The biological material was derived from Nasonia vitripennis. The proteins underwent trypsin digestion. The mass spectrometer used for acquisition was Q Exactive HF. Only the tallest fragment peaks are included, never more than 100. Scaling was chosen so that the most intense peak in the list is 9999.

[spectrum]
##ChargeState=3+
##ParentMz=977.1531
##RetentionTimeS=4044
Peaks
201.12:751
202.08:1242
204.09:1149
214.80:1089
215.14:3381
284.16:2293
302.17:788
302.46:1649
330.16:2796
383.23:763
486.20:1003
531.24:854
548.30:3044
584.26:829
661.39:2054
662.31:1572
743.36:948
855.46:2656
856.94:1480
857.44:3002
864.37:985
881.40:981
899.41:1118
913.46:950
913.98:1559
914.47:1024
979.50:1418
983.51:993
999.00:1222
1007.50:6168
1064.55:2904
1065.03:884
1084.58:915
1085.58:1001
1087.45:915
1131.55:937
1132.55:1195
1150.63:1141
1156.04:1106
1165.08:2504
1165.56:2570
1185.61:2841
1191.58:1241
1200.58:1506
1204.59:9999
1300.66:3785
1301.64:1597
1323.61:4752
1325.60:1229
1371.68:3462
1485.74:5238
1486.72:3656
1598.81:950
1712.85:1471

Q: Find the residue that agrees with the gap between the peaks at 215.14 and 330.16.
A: The spacing comes out at 115.02. That corresponds to aspartate (D), residue mass 115.03.

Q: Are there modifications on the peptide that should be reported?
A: Negative.

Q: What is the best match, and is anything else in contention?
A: TLDNSASNLGMLNINADTTQGHISSNLK
How sure: high, 99%

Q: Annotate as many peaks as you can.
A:
- y5, 548.30
- y6 +I, 661.39
- y8 +GH, 855.46
- y9 +Q, 983.51
- y10 +T, 1084.58
- y11 +T, 1185.61
- y12 +D, 1300.66
- y13 +A, 1371.68
- y14 +N, 1485.74
- y14++, 743.36
- y15 +I, 1598.81
- y16 +N, 1712.85
- y16++, 856.94
- y17++ +L, 913.46
- y19++ +GM, 1007.50
- b2 +TL, 215.14
- b3 +D, 330.16
- b5 +NS, 531.24
- b23++, 1191.58
- y19-NH3++, 999.00
- b6-H2O, 584.26
- b9-NH3, 899.41
- b12-NH3, 1200.58
- a3, 302.17
- internal-IS, 201.12
- internal-NS, 202.08
- y16++ isotope, 857.44
- y10 isotope, 1085.58

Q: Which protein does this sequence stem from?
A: Vitellogenin domain-containing protein (A0A7M7G6M5), residues 1064 to 1091.

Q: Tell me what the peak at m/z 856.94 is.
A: m/z 856.94 is assigned as y16++, that is, the last 16 residues (NINADTTQGHISSNLK), charge 2+.

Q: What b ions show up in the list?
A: b2, b3, b5 and b23.